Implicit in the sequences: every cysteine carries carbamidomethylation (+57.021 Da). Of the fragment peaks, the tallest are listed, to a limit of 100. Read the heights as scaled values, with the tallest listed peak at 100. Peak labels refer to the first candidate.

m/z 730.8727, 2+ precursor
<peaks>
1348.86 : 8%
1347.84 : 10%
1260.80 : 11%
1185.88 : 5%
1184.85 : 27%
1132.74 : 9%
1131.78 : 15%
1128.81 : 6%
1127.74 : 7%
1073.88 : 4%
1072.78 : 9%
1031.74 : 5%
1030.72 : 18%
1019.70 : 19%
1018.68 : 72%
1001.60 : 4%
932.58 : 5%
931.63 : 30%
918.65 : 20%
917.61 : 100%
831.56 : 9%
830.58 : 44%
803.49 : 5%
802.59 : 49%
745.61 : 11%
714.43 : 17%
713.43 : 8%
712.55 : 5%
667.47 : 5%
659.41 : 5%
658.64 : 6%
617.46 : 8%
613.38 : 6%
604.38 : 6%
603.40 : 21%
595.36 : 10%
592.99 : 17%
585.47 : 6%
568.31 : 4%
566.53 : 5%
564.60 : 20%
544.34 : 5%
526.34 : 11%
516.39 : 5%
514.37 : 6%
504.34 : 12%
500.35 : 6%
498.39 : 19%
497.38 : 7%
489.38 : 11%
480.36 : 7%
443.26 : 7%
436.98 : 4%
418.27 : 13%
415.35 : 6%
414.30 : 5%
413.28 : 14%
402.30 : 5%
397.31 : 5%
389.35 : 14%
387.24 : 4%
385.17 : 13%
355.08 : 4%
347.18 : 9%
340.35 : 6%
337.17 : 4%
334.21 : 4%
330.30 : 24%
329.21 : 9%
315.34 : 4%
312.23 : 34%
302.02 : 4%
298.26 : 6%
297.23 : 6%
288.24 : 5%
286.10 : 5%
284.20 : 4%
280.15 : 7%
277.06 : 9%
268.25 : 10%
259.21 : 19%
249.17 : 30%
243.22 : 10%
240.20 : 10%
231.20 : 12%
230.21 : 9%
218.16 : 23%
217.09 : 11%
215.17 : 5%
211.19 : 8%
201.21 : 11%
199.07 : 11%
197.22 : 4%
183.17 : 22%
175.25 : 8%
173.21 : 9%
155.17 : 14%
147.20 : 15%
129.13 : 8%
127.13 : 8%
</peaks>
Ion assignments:
m/z 129.13: y1-H2O
m/z 147.20: y1
m/z 201.21: y2-NH3
m/z 218.16: y2
m/z 249.17: a2
m/z 259.21: b2-H2O
m/z 329.21: y3-H2O
m/z 330.30: y3-NH3
m/z 334.21: b3
m/z 347.18: y3
m/z 413.28: b4-H2O
m/z 418.27: y4
m/z 489.38: y5
m/z 516.39: a5
m/z 526.34: b5-H2O
m/z 544.34: b5
m/z 564.60: y11++
m/z 585.47: y6-H2O
m/z 592.99: y12++
m/z 603.40: y6
m/z 604.38: y6 isotope
m/z 613.38: b6-H2O
m/z 712.55: b7-H2O
m/z 714.43: y7-NH3
m/z 830.58: y8
m/z 831.56: y8 isotope
m/z 917.61: y9
m/z 918.65: y9 isotope
m/z 1030.72: y10
m/z 1031.74: y10 isotope
m/z 1127.74: y11
m/z 1128.81: y11 isotope
m/z 1184.85: y12
m/z 1185.88: y12 isotope
Proposed peptide: EFGPLSVQNAAEAK
Probability correct: 0.99
Close rivals: none in contention
Chemical formula: C64H101N17O22 | Calculated monoisotopic mass: 1459.7307 Da | Precursor mass error: +0.1 ppm | Explained intensity: 45% | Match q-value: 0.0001 | From protein: Exopolyphosphatase (DR_A0185, Q9RYW9) | Organism: Deinococcus radiodurans | Neutral mass: 1459.731 Da | Stretches of unproven order: E1-F2, V7-Q8

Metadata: Proteins were subjected to digestion with trypsin. MS2 fragmentation method: HCD. Low-resolution MS/MS; allow 0.5 m/z on fragment masses.